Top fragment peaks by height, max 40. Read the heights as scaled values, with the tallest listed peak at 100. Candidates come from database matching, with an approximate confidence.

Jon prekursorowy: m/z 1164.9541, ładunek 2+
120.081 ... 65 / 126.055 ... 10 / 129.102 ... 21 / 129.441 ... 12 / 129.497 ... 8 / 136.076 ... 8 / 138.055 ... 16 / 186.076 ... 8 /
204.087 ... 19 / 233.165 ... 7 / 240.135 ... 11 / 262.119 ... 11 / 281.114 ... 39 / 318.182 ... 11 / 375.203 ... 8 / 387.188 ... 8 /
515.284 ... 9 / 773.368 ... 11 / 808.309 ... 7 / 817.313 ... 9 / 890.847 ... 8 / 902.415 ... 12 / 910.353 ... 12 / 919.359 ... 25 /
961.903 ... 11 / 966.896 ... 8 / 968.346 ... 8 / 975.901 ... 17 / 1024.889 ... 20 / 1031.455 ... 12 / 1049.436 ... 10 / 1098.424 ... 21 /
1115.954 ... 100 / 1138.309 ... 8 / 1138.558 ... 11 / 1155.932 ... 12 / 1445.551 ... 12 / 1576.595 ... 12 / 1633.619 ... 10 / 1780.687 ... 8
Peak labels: 120.081 (immonium F), 240.135 (b2-H2O), 262.119 (GFG internal), 281.114 (y2), 318.182 (FGL internal), 375.203 (GFGL internal), 387.188 (b3), 515.284 (b4), 773.368 (b6), 817.313 (b14-H3PO4++), 890.847 (b15-H3PO4++), 902.415 (b7), 919.359 (b16-H3PO4++), 968.346 (b16++), 975.901 (b17-H3PO4++), 1024.889 (b17++), 1031.455 (b8), 1049.436 (b18-H3PO4++), 1098.424 (b18++), 1115.954 (precursor-H3PO4++), 1155.932 (precursor-H2O++), 1445.551 (b12-H3PO4), 1576.595 (b13-H3PO4), 1633.619 (b14-H3PO4), 1780.687 (b15-H3PO4)
Hits:
1. KEEKEEEES(+79.97)DDDMGFGLFD | 90%
Modifications: phosphorylation on S9; Calculated monoisotopic mass: 2327.8665 Da; Share of listed intensity explained: 74%; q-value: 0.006; Order not shown by the fragments: K1-E3, S9-G16

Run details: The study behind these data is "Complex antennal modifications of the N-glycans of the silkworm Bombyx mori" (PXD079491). Sampled organism(s): Bombyx mori. Recorded for this sample: extract: HILIC glycopeptide enrichment, trypsin in-solution digest. The peptides result from digestion with trypsin. The instrument was Q Exactive HF, and the fragmentation method was HCD.